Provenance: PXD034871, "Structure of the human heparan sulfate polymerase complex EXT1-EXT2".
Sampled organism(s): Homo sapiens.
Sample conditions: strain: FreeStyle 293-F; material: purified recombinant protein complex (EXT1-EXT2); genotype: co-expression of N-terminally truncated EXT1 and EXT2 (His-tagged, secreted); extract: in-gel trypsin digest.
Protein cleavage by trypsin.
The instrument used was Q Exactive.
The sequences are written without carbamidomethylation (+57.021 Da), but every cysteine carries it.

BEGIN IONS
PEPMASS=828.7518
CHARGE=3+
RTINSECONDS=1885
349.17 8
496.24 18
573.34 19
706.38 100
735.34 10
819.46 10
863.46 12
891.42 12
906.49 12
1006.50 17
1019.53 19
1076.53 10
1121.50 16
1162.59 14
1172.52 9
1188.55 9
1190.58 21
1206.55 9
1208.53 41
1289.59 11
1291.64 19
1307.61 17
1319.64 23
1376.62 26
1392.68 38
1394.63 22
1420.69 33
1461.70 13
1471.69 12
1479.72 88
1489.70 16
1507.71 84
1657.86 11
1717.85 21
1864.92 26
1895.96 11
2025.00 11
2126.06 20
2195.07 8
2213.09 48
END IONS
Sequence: ASISTENFRPNFDVSIPLFSKD
Probability: 0.90
Modifications: none | Chemical formula: C112H170N28O36 | Precursor mass error: +0.1 ppm | Share of listed intensity explained: 31% | Backbone bonds with an ion: 10 of 21 | Organism: Homo sapiens
Fragment ions:
349.17: y3
496.24: y4
706.38: y6
819.46: y7
906.49: y8
1895.96: y16
2025.00: y17
2126.06: y18
2213.09: y19
1006.50: b9
2195.07: y19-H2O
573.34: internal-PLFSK